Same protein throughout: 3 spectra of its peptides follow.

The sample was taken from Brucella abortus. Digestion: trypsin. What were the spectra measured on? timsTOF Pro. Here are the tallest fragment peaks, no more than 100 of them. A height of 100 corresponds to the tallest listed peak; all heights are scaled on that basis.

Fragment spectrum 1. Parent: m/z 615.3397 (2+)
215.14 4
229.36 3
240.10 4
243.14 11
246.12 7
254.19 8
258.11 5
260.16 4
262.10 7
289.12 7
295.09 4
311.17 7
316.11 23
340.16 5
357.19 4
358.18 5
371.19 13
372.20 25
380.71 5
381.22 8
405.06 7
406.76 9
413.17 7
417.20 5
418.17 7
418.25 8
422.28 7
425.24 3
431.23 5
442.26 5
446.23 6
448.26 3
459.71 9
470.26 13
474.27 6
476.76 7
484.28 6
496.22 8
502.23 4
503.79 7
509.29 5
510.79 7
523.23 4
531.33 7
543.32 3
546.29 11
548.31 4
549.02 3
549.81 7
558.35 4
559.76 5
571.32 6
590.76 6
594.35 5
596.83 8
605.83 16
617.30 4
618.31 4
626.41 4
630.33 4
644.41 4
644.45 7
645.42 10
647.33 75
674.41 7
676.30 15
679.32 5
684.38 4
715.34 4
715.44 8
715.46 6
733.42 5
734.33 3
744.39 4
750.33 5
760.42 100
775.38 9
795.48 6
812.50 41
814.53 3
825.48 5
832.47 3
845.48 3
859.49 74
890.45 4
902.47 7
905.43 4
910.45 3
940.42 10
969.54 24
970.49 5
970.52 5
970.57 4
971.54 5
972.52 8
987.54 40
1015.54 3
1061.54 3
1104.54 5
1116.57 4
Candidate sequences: {"IEQVITELER": 0.99}
Ions assigned: 215.14 a2 | 240.10 internal-EQ-H2O | 243.14 b2 | 258.11 internal-EQ | 371.19 b3 | 372.20 y6-NH3++ | 380.71 y6++ | 442.26 a4 | 470.26 b4 | 546.29 y4 | 647.33 y5 | 684.38 b6 | 760.42 y6 | 859.49 y7 | 969.54 y8-H2O | 970.52 y8-NH3 | 987.54 y8 | 1116.57 y9

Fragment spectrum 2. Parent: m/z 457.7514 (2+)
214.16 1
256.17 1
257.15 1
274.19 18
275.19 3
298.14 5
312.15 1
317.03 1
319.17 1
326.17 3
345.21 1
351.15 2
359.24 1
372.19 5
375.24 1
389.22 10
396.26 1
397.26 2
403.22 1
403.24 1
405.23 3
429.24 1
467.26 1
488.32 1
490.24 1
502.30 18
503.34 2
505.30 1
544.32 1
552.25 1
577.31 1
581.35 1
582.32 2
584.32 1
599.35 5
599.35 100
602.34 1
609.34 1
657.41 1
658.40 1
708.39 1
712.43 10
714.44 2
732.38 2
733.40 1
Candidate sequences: {"DSLPLDVR": 0.99}
Ions assigned: 274.19 y2 | 298.14 b3-H2O | 326.17 internal-PLD | 372.19 y3-NH3 | 389.22 y3 | 502.30 y4 | 581.35 y5-H2O | 582.32 y5-NH3 | 599.35 y5 | 712.43 y6

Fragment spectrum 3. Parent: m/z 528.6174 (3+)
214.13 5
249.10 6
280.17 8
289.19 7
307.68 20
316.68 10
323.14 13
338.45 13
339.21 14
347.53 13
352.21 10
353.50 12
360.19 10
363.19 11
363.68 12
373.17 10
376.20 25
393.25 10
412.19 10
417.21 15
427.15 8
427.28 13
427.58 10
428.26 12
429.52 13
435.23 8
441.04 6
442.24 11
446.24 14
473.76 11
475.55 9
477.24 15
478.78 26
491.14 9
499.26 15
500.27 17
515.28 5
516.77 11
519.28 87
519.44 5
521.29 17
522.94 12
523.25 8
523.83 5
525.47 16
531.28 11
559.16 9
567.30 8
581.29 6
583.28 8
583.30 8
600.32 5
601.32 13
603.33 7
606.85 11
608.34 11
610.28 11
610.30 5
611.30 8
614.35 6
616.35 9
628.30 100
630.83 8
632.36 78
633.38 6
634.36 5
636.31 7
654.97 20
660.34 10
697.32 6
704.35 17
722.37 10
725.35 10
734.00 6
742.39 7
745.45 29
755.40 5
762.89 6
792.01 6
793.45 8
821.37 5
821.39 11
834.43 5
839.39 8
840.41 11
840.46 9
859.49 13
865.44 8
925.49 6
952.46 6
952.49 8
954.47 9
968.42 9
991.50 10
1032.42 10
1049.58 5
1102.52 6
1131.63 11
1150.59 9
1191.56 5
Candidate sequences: {"GGRLDEPNLLTEAAK": 0.99}
Ions assigned: 289.19 y3 | 307.68 y6-H2O++ | 316.68 y6++ | 442.24 internal-GRLD | 478.78 y9++ | 499.26 b5 | 519.28 y5 | 522.94 precursor-NH3+++ | 610.30 b6-H2O | 614.35 y6-H2O | 628.30 b6 | 632.36 y6 | 725.35 b7 | 745.45 y7 | 755.40 y14-NH3++ | 821.39 b8-H2O | 839.39 b8 | 859.49 y8 | 952.49 b9

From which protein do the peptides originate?
ABC transporter, periplasmic substrate-binding protein (BruAb1_1026, Q57DA8).

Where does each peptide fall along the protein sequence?
DSLPLDVR (36-43), GGRLDEPNLLTEAAK (115-129), IEQVITELER (300-309).

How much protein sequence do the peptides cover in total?
33 of 331 residues covered (10%).